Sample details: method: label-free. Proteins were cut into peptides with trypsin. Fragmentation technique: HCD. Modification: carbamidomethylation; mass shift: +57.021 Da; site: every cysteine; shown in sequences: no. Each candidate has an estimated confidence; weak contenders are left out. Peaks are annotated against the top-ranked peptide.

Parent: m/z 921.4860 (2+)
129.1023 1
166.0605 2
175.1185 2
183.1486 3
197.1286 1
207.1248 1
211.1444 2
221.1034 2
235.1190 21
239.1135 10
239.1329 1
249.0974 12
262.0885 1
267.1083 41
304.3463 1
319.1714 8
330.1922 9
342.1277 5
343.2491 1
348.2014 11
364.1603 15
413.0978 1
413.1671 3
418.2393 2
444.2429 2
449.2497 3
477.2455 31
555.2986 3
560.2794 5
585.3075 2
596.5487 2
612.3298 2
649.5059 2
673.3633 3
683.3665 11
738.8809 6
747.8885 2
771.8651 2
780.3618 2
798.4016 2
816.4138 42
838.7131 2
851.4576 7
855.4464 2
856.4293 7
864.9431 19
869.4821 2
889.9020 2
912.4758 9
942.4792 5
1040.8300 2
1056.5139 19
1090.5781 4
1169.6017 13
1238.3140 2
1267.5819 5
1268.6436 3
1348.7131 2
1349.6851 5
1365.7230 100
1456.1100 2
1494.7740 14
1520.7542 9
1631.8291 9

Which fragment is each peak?
175.1185  y1 +R
319.1714  y3 +GS
418.2393  y4 +V
555.2986  y5 +H
855.4464  y8 +SNV
942.4792  y9 +S
1056.5139  y10 +N
1169.6017  y11 +I
585.3075  y11^2
1365.7230  y13 +PV
683.3665  y13^2
1494.7740  y14 +E
747.8885  y14^2
1631.8291  y15 +H
816.4138  y15^2
864.9431  y16^2 +P
211.1444  b2 +IP
348.2014  b3 +H
477.2455  b4 +E
673.3633  b6 +PV
1348.7131  y13-NH3
738.8809  y14-H2O^2
856.4293  y16-NH3^2
330.1922  b3-H2O
183.1486  a2
449.2497  a4
912.4758  parent-H2O^2
197.1286  internal PV
207.1248  internal PH-CO
235.1190  internal PH
239.1135  internal HE-CO
249.0974  internal HE-H2O
267.1083  internal HE
364.1603  internal PHE
560.2794  internal PHEPV

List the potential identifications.
IPHEPVINSSNVHVGSR
Confidence in the match: confident
Close rivals: none